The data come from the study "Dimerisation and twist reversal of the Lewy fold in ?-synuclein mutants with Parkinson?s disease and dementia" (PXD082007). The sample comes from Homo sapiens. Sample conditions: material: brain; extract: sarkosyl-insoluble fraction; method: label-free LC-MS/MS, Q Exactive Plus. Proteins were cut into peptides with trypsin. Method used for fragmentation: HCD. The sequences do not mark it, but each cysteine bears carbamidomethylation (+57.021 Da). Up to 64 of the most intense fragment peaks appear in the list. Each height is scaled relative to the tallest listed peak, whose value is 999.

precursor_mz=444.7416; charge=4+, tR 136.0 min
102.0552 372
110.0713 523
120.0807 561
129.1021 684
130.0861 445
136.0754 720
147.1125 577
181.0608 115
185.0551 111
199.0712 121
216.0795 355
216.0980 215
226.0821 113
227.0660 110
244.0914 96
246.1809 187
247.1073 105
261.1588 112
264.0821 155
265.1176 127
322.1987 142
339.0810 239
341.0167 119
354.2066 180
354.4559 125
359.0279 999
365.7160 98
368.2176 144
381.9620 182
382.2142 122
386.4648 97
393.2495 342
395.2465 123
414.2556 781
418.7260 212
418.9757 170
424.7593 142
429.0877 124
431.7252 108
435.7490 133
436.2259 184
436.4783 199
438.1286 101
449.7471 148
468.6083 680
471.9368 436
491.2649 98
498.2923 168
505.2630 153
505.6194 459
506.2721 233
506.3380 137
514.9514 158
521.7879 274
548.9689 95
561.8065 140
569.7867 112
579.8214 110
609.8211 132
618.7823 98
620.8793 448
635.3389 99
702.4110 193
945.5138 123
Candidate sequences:
#1 NEEYGLRLASHIFVK [high, 99%]
Mods: none | Elemental formula: C81H126N22O23 | Theoretical neutral mass: 1774.9366 Da | Cleavages seen: 10 of 14 | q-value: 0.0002 | Source protein: Tight junction protein 1 (TJP1, Q07157) | Location: 195-209 | Order not shown by the fragments: N1-E2, L6-A9
Peaks accounted for: 414.26 [y11³⁺], 136.08 [Imm-Y], 129.10 [y1-H2O], 468.61 [y12³⁺], 147.11 [y1], 120.08 [Imm-F], 110.07 [Imm-H], 620.88 [y11²⁺], 130.09 [y1-NH3], 102.06 [Imm-E], 393.25 [y3], 216.10 [a2], 702.41 [y12²⁺], 246.18 [y2], 322.20 [y5²⁺], 506.34 [y4], 395.25 [y10³⁺], 226.08 [b2-H2O], 261.16 [IF internal], 227.07 [b2-NH3], 365.72 [y6²⁺], 244.09 [b2]